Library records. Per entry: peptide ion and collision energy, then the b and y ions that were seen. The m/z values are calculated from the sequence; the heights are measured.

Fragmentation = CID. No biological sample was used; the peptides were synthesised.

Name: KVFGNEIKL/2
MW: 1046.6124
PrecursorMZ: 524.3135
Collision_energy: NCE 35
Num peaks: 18
228.171 79 b2
260.197 227 y2
337.198 5 y6^2
338.177 9 b6^2
373.281 321 y3
375.239 46 b3
410.732 9 y7^2
432.261 9 b4
460.266 35 y8^2
502.324 19 y4
546.303 15 b5
616.366 15 y5
673.388 110 y6
675.346 363 b6
788.430 999 b7
820.456 639 y7
916.525 104 b8
919.525 383 y8

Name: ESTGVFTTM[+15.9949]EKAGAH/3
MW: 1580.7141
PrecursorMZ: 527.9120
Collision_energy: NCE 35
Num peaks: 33
156.077 33 y1
178.090 1 y4^2
217.082 6 b2
227.114 9 y2
242.137 6 y5^2
284.135 7 y3
306.659 5 y6^2
318.130 4 b3
355.172 16 y4
375.151 5 b4
380.176 19 y7^2
430.700 95 y8^2
474.219 30 b5
481.224 307 y9^2
483.267 34 y5
554.758 999 y10^2
604.292 105 y11^2
612.310 14 y6
614.282 12 b11^2
621.288 23 b6
632.803 124 y12^2
678.311 14 b13^2
683.327 65 y13^2
713.830 39 b14^2
722.336 13 b7
726.843 12 y14^2
759.345 3 y7
823.383 2 b8
860.393 1 y8
961.441 1 y9
970.419 1 b9
1264.599 1 y12
1298.593 1 b12

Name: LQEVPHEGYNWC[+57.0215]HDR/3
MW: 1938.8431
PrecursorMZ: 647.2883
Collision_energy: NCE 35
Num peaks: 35
214.106 5 y3^2
242.150 126 b2
290.146 7 y2
294.121 6 y4^2
371.193 96 b3
387.161 10 y5^2
417.211 7 b7^2
427.205 11 y3
444.182 13 y6^2
470.261 61 b4
527.254 18 b9^2
554.225 78 y8^2
584.275 20 b10^2
587.235 29 y4
618.746 59 y9^2
677.315 6 b11^2
687.276 58 y10^2
735.802 669 y11^2
757.330 5 b12^2
773.315 28 y5
785.336 199 y12^2
825.860 18 b13^2
833.415 12 b7
849.858 999 y13^2
883.373 25 b14^2
887.358 7 y6
890.437 4 b8
913.887 52 y14^2
1050.421 6 y7
1053.500 2 b9
1107.443 18 y8
1167.543 7 b10
1236.485 3 y9
1353.622 1 b11
1470.597 2 y11

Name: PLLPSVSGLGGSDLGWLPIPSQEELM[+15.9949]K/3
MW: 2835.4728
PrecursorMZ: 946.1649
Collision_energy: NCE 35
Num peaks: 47
268.641 1 y4^2
294.148 5 y2
324.228 99 b3
407.232 9 y3
421.281 6 b4
440.708 3 y7^2
489.234 207 y8^2
508.313 8 b5
536.275 12 y4
545.776 7 y9^2
607.381 98 b6
650.844 176 y11^2
665.317 26 y5
694.413 42 b7
743.884 25 y12^2
751.435 20 b8
772.395 42 y13^2
793.376 21 y6
828.937 21 y14^2
864.519 151 b9
880.408 18 y7
886.450 18 y15^2
921.540 71 b10
958.477 4 y17^2
977.461 453 y8
978.562 184 b11
986.988 38 y18^2
1043.530 71 y19^2
1065.594 27 b12
1072.041 16 y20^2
1090.545 26 y9
1115.557 36 y21^2
1165.091 10 y22^2
1180.621 36 b13
1187.598 999 y10
1208.607 15 y23^2
1257.133 26 y24^2
1293.705 56 b14
1300.682 95 y11
1350.726 145 b15
1370.217 13 y26^2
1486.761 6 y12
1536.806 146 b16
1543.782 7 y13
1649.890 149 b17
1860.027 56 b19
1915.947 1 y17

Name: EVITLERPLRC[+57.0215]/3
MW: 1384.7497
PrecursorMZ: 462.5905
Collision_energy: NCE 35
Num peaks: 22
179.048 2 y1
224.620 1 y3^2
229.118 19 b2
273.147 57 y4^2
335.150 1 y2
342.202 5 b3
351.197 149 y5^2
415.719 729 y6^2
421.243 3 b7^2
443.250 12 b4
448.234 20 y3
469.769 2 b8^2
472.261 470 y7^2
522.785 999 y8^2
526.311 4 b9^2
545.286 113 y4
556.334 2 b5
579.327 251 y9^2
604.362 1 b10^2
628.861 5 y10^2
685.377 1 b6
841.478 2 b7

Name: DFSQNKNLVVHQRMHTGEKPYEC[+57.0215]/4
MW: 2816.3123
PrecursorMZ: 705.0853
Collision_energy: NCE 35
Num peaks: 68
263.103 44 b2
308.091 23 y2
350.135 16 b3
360.669 4 b6^2
374.162 7 y9^3
413.176 6 y6^2
417.691 25 b7^2
417.843 25 y10^3
428.223 12 b11^3
469.876 10 y11^3
471.154 24 y3
474.233 122 b8^2
478.193 16 b4
492.211 37 y8^2
512.562 15 y12^3
522.943 21 b13^3
523.767 53 b9^2
558.249 172 y13^3
566.623 29 b14^3
568.207 169 y4
573.301 39 b10^2
591.272 263 y14^3
624.294 81 y15^3
626.260 62 y10^2
641.831 123 b11^2
645.992 98 b16^3
664.999 100 b17^3
696.302 83 y5
704.311 1 y11^2
708.013 47 b18^3
720.331 42 b6
742.702 39 y18^3
750.711 149 b19^3
768.340 275 y12^2
783.062 67 b20^3
823.402 128 y20^3
825.345 44 y6
834.374 142 b7
836.870 532 y13^2
849.431 65 b14^2
852.413 646 y21^3
882.366 145 y7
886.404 999 y14^2
901.436 27 y22^3
917.960 112 b15^2
935.938 115 y15^2
947.458 206 b8
968.484 74 b16^2
983.414 105 y8
992.480 34 y16^2
996.995 12 b17^2
1046.526 111 b9
1049.501 52 y17^2
1061.516 58 b18^2
1113.549 13 y18^2
1120.473 13 y9
1125.563 24 b19^2
1145.595 67 b10
1170.570 10 y19^2
1174.090 6 b20^2
1234.600 2 y20^2
1251.513 7 y10
1278.116 1 y21^2
1282.654 6 b11
1351.650 1 y22^2
1407.614 1 y11
1410.712 1 b12
1566.814 1 b13

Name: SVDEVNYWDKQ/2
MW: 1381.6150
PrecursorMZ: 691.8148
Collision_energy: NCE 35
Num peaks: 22
275.171 143 y2
302.135 202 b3
370.174 7 y5^2
390.198 345 y3
427.196 2 y6^2
431.177 328 b4
530.246 641 b5
541.251 32 y8^2
576.278 738 y4
598.765 370 y9^2
618.780 592 b10^2
644.289 402 b6
648.299 65 y10^2
739.341 456 y5
807.352 632 b7
853.384 999 y6
952.452 316 y7
993.431 414 b8
1081.495 232 y8
1108.458 597 b9
1196.522 583 y9
1236.553 836 b10

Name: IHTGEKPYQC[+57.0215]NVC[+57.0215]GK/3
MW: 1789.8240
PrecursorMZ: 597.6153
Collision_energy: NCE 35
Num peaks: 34
204.134 12 y2
205.113 4 b4^2
232.120 2 y4^2
251.150 262 b2
289.142 1 y5^2
352.198 37 b3
364.165 19 y3
369.157 3 y6^2
382.208 1 b7^2
409.219 3 b4
463.233 11 y4
463.740 11 b8^2
514.718 2 y8^2
527.769 5 b9^2
538.262 13 b5
563.244 46 y9^2
577.276 52 y5
607.785 1 b10^2
666.357 7 b6
691.813 6 y11^2
714.340 2 b12^2
720.324 260 y12^2
737.307 29 y6
763.410 122 b7
770.848 999 y13^2
794.356 6 b13^2
822.867 28 b14^2
839.377 14 y14^2
865.365 16 y7
926.473 3 b8
1028.429 5 y8
1054.532 1 b9
1125.482 26 y9
1328.605 1 b11

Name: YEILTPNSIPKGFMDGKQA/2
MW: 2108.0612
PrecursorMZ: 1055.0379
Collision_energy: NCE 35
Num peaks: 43
293.113 9 b2
346.208 9 y3
403.230 22 y4
406.197 111 b3
491.245 24 y9^2
518.257 17 y5
519.281 46 b4
539.771 18 y10^2
596.313 22 y11^2
620.329 123 b5
639.829 26 y12^2
649.297 26 y6
717.382 12 b6
745.377 151 y14^2
795.901 256 y15^2
796.366 66 y7
796.413 66 b14^2
831.425 40 b7
852.443 252 y16^2
853.387 79 y8
882.437 41 b16^2
908.985 394 y17^2
918.457 131 b8
946.485 95 b17^2
973.506 36 y18^2
981.482 76 y9
1010.514 999 b18^2
1031.541 212 b9
1078.535 330 y10
1128.594 42 b10
1191.619 64 y11
1256.688 42 b11
1278.651 79 y12
1313.710 37 b12
1392.694 31 y13
1460.778 51 b13
1489.747 595 y14
1590.794 133 y15
1591.819 42 b14
1703.879 21 y16
1706.846 5 b15
1816.963 4 y17
1891.962 29 b17

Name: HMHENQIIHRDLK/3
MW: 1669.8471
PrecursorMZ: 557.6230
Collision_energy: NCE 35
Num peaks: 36
188.116 1 y3^2
203.586 3 b3^2
260.197 209 y2
266.166 5 y4^2
268.108 3 b4^2
269.107 143 b2
325.129 20 b5^2
334.696 11 y5^2
375.224 27 y3
389.158 162 b6^2
391.238 27 y6^2
406.166 11 b3
445.701 97 b7^2
447.780 14 y7^2
502.243 44 b8^2
511.809 31 y8^2
531.325 43 y4
535.208 113 b4
568.830 38 y9^2
570.772 5 b9^2
633.352 36 y10^2
648.823 18 b10^2
649.251 22 b5
668.384 85 y5
701.881 500 y11^2
706.336 999 b11^2
767.401 180 y12^2
777.310 24 b6
781.468 87 y6
890.394 28 b7
894.552 15 y7
1003.478 21 b8
1022.611 4 y8
1136.653 2 y9
1140.537 7 b9
1265.696 1 y10

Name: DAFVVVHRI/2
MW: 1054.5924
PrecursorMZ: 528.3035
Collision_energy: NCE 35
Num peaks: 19
187.071 46 b2
288.203 124 y2
312.203 42 y5^2
334.140 588 b3
361.737 160 y6^2
425.262 393 y3
433.208 434 b4
435.271 419 y7^2
462.756 329 b8^2
470.790 167 y8^2
524.330 158 y4
532.277 38 b5
623.399 999 y5
631.345 55 b6
722.467 364 y6
768.404 65 b7
869.536 43 y7
924.505 13 b8
940.573 1 y8

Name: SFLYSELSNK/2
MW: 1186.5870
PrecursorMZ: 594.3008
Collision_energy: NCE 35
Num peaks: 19
235.108 402 b2
261.156 66 y2
339.177 1 y6^2
348.188 610 y3
348.192 610 b3
461.272 114 y4
477.251 145 y8^2
511.255 251 b4
550.785 18 y9^2
590.314 3 y5
598.287 2 b5
677.346 618 y6
727.330 77 b6
840.410 999 y7
840.414 999 b7
927.446 71 b8
953.494 818 y8
1041.489 28 b9
1100.562 1 y9

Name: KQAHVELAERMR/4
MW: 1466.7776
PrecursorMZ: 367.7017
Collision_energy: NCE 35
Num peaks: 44
110.071 26 imm(H)
129.084 118 b2^2
154.758 12 y3^3
155.757 7 b4^3
175.119 99 y1
188.780 2 b5^3
197.773 3 y4^3
221.452 28 y5^3
231.634 102 y3^2
231.794 102 b6^3
233.132 64 b4^2
257.161 8 b2
259.146 22 y6^3
269.489 10 b7^3
282.666 33 b5^2
293.168 19 b8^3
296.155 30 y4^2
302.160 20 y7^3
306.159 22 y2
328.198 37 b3
331.674 103 y5^2
335.183 534 y8^3
336.182 72 b9^3
347.188 144 b6^2
380.870 95 y9^3
388.216 714 b10^3
388.216 714 y6^2
403.730 11 b7^2
404.549 269 y10^3
439.248 17 b8^2
447.235 353 y11^3
452.737 999 y7^2
462.261 12 y3
465.257 182 b4
502.271 569 y8^2
503.769 180 b9^2
564.325 8 b5
570.801 92 y9^2
581.820 4 b10^2
591.303 8 y4
606.319 14 y10^2
647.340 4 b11^2
662.340 5 y5
693.368 1 b6

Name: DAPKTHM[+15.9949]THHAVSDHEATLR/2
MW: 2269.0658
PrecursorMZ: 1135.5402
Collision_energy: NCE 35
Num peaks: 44
389.251 7 y3
412.219 1 b4
460.288 69 y4
513.267 15 b5
589.330 21 y5
618.310 10 y11^2
622.285 9 b11^2
650.326 17 b6
715.336 3 b13^2
726.389 902 y6
737.363 6 y13^2
797.361 15 b7
810.881 5 y14^2
841.379 42 b15^2
841.416 42 y7
879.410 51 y15^2
898.409 81 b8
905.900 4 b16^2
928.448 177 y8
929.934 104 y16^2
941.418 5 b17^2
991.942 35 b18^2
993.982 28 y17^2
1027.517 460 y9
1035.468 75 b9
1042.508 263 y18^2
1048.484 23 b19^2
1078.027 999 y19^2
1098.554 179 y10
1172.527 41 b10
1235.613 186 y11
1243.564 40 b11
1342.632 74 b12
1372.672 122 y12
1429.664 62 b13
1473.719 67 y13
1544.691 345 b14
1620.755 33 y14
1681.750 9 b15
1757.814 39 y15
1810.793 25 b16
1858.861 10 y16
1881.830 8 b17
1986.956 1 y17